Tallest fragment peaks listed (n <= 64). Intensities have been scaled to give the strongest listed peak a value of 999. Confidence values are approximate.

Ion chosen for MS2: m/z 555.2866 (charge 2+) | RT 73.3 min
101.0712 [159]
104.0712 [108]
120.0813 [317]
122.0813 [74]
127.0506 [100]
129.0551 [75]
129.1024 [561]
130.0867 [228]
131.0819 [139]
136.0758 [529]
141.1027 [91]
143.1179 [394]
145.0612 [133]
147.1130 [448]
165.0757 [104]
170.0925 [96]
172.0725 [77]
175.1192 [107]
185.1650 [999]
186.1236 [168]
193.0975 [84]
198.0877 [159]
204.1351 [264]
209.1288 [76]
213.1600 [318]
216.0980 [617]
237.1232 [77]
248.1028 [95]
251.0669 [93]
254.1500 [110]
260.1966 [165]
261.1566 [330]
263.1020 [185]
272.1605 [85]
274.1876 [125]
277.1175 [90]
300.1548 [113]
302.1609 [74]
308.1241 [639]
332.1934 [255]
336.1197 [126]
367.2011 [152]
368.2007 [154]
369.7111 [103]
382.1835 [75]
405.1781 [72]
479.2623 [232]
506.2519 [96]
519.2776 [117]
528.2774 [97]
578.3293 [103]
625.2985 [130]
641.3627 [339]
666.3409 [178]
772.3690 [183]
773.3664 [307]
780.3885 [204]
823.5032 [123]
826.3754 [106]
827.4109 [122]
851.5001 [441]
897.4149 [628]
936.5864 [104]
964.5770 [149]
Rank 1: VIAC(cam)FD(cam)SLK
Probability: 0.75
Other contenders: another sequence or form (confidence 0.25)
Matched peaks:
185.17: a2
897.41: y7
129.10: y1-18
147.11: y1
213.16: b2
120.08: imm(F)
130.09: y1-17
666.34: y5
260.20: y2
519.28: y4
826.38: y6
405.18: y6-17^2+

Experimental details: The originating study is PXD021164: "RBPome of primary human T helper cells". The origin of the sample is Homo sapiens. Conditions of this sample: material: CD4+ T helper cells (TH0 culture); treatment: UV crosslinking; extract: oligo-dT RNA interactome capture eluate, RNase treated. The protease here was trypsin. MS2 spectra: HCD, acquired on Q Exactive HF.